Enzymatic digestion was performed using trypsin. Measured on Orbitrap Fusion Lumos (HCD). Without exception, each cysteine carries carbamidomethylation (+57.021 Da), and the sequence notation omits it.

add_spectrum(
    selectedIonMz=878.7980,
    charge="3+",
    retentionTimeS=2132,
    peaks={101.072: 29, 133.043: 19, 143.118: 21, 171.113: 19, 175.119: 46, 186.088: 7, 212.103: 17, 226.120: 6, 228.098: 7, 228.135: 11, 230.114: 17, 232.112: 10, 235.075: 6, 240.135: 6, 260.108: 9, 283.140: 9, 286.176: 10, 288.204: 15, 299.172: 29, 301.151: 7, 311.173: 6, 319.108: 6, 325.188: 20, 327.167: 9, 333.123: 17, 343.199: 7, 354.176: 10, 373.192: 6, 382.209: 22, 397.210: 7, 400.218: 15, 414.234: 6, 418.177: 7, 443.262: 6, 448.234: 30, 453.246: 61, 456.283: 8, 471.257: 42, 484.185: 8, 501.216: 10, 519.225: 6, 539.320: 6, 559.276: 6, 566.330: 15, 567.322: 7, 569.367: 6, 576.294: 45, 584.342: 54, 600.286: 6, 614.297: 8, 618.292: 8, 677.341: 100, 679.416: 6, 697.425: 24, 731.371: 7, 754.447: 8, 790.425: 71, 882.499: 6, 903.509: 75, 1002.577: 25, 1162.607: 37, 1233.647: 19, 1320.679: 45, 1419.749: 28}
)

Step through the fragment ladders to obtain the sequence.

At charge 3+, a precursor m/z of 878.7980 gives a neutral mass of 2633.372 Da.

The y series goes from the C-terminus, and its starting value is water plus a proton (19.018):
y1 175.119: +156.101 = R
y2 288.204: +113.085 = L/I
y3 448.234: +160.030 = C(+57.02)
y4 576.294: +128.060 = Q
y5 677.341: +101.047 = T
y6 790.425: +113.084 = L/I
y7 903.509: +113.084 = L/I
y8 1002.577: +99.068 = V
y9 1162.607: +160.030 = C(+57.02)
y10 1233.647: +71.040 = A
y11 1320.679: +87.032 = S
y12 1419.749: +99.070 = V
Between the last y ion and the whole peptide (MH+): 1214.63 = a gap of unknown composition

b ladder, starting at 1.007 for a proton, read from the N-terminus:
b2 171.113: +170.106 = possibly A + V, or G + L/I
b3 299.172: +128.059 = Q
b4 400.218: +101.046 = T
b5 471.257: +71.039 = A
b6 584.342: +113.085 = L/I
b7 697.425: +113.083 = L/I
b8 754.447: +57.022 = G
b ion 882.499: +128.052 = possibly Q, or A + G

The complement of y 1419.749 lies 333.14 from b 882.499: possibly F + W

Combined: [gap 170.106]QTALLG[gap 128.052][gap 333.14]VSACVLLTQCLR. These steps give only the mass of each gap. Each L may be isoleucine.

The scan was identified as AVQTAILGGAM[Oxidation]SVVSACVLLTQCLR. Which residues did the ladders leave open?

170.106 = AV (calculated 170.106)
128.052 = GA (calculated 128.059)
333.14 = M[Oxidation]SV (calculated 333.136)
Its calculated mass is 2633.370 Da, and the precursor gives 2633.372.

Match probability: 0.99
Explained peaks:
- 101.072: imm Q
- 133.043: imm C(cam)
- 143.118: a2
- 171.113: b2
- 175.119: y1
- 186.088: internal GGA
- 212.103: internal QT-H2O
- 228.135: internal VQ
- 230.114: internal QT
- 232.112: internal CV-CO
- 235.075: internal M[Oxidation]S
- 260.108: internal CV
- 283.140: internal QTA-H2O
- 286.176: internal TAI
- 288.204: y2
- 299.172: b3
- 301.151: internal QTA
- 319.108: internal SAC
- 325.188: internal LTQ-H2O
- 333.123: internal GGAM[Oxidation]
- 343.199: internal LTQ
- 373.192: internal CVL
- 382.209: b4-H2O
- 400.218: b4
- 414.234: internal QTAI
- 418.177: internal VSAC
- 443.262: a5
- 448.234: y3
- 453.246: b5-H2O
- 456.283: internal LLTQ
- 471.257: b5
- 566.330: b6-H2O
- 576.294: y4
- 584.342: b6
- 677.341: y5
- 679.416: b7-H2O
- 697.425: b7
- 754.447: b8
- 790.425: y6
- 882.499: b10
- 903.509: y7
- 1002.577: y8
- 1162.607: y9
- 1233.647: y10
- 1320.679: y11
- 1419.749: y12